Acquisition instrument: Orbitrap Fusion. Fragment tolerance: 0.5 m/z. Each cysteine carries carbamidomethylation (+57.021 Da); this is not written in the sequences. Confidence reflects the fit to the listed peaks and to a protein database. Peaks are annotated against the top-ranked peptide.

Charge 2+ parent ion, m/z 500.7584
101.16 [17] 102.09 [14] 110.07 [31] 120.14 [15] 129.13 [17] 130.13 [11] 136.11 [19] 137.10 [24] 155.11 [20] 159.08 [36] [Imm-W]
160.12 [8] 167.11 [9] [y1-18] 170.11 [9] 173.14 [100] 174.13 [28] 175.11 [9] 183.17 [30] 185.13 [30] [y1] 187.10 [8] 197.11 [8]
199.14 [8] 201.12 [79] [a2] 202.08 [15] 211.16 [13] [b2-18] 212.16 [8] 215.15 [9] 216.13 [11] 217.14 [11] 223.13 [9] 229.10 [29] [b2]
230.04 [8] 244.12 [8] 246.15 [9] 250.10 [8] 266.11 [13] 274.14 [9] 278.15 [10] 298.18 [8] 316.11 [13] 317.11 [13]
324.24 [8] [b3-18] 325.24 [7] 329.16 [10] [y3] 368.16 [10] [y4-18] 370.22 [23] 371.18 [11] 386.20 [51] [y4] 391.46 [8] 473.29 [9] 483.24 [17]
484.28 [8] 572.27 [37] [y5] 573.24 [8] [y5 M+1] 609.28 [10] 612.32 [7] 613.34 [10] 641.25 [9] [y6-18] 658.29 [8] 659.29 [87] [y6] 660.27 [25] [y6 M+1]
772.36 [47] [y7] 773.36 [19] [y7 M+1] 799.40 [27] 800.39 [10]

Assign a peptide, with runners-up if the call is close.
EVISWGSGR(+10)
Confidence: secure

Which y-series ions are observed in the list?
y1, y3, y4, y5, y6 and y7.

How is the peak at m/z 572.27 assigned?
m/z 572.27 is due to y5, that is, the last 5 residues (WGSGR), charge 1+.